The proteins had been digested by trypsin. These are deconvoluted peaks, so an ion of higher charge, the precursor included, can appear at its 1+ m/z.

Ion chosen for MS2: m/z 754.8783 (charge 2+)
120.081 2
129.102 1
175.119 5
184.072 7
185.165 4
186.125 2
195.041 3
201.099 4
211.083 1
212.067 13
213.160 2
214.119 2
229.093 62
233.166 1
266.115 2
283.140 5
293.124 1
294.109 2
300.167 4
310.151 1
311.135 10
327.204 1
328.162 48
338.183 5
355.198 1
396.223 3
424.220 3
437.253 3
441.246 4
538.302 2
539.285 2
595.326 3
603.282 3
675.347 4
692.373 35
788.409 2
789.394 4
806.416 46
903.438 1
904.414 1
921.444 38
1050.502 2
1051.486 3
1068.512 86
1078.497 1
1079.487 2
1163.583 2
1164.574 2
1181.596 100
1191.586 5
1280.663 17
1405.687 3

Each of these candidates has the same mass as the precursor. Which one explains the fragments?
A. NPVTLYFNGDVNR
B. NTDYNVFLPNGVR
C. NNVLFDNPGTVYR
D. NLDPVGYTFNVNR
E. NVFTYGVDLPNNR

Answer C: NNVLFDNPGTVYR.

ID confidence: very strong
Identified fragments: 120.081: F immonium | 175.119: y1 | 185.165: VL-CO internal | 186.125: NV-CO internal | 201.099: a2 | 211.083: b2-H2O | 212.067: b2-NH3 | 213.160: VL internal | 214.119: NV internal | 229.093: b2 | 300.167: a3 | 310.151: b3-H2O | 311.135: b3-NH3 | 327.204: NVL internal | 328.162: b3 | 338.183: y2 | 355.198: PGTV internal | 424.220: b4-NH3 | 437.253: y3 | 441.246: b4 | 538.302: y4 | 595.326: y5 | 675.347: y6-NH3 | 692.373: y6 | 788.409: y7-H2O | 789.394: y7-NH3 | 806.416: y7 | 903.438: y8-H2O | 904.414: y8-NH3 | 921.444: y8 | 1050.502: y9-H2O | 1051.486: y9-NH3 | 1068.512: y9 | 1163.583: y10-H2O | 1164.574: y10-NH3 | 1181.596: y10 | 1280.663: y11